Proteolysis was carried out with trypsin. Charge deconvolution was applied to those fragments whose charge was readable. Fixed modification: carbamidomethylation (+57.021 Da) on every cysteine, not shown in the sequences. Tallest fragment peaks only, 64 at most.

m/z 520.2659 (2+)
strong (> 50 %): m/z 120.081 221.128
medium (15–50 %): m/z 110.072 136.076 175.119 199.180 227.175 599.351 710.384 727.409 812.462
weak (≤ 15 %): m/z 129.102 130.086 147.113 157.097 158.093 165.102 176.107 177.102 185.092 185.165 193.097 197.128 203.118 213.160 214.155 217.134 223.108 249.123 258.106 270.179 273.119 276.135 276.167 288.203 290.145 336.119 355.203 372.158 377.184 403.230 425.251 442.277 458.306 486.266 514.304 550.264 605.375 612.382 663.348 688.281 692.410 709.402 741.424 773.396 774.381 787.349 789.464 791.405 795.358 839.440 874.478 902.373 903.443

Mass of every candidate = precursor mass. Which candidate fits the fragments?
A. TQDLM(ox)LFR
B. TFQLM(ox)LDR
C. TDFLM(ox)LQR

B. The b and y ions that match come to 1 for A, 8 for B and 1 for C.

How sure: 99%
What each peak is: 120.081 (F immonium), 158.093 (y1-NH3), 175.119 (y1), 221.128 (a2), 249.123 (b2), 273.119 (y2-NH3), 276.135 (int(FQ)), 290.145 (y2), 377.184 (b3), 403.230 (y3), 486.266 (y4-CH4SO), 550.264 (y4), 599.351 (y5-CH4SO), 663.348 (y5), 727.409 (y6-CH4SO), 773.396 (y6-H2O), 774.381 (y6-NH3), 791.405 (y6), 874.478 (y7-CH4SO)